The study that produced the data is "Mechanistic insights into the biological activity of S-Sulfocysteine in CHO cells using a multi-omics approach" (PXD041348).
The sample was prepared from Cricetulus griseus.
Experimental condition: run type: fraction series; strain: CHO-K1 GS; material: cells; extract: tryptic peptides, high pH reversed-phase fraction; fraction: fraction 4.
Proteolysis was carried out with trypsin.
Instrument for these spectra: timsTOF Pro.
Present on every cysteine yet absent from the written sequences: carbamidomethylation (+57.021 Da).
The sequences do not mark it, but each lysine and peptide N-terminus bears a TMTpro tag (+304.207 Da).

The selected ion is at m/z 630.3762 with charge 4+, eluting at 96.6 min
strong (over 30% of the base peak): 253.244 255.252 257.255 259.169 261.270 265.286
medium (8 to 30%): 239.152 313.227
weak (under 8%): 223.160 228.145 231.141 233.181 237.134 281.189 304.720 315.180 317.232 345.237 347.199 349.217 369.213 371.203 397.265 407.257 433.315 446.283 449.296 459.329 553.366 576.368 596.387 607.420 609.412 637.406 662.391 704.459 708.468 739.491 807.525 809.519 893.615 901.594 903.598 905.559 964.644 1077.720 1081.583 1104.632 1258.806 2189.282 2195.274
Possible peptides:
#1 KGVAINFVTEEDKR, probability 90%
Modified residues: only the fixed ones
Theoretical neutral mass: 2517.4737 Da
Explained intensity: 3%
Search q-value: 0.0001
Matched peaks: [(607.420, "y2"), (1081.583, "y6"), (893.615, "b3"), (964.644, "b4"), (1077.720, "b5"), (596.387, "b6^2")]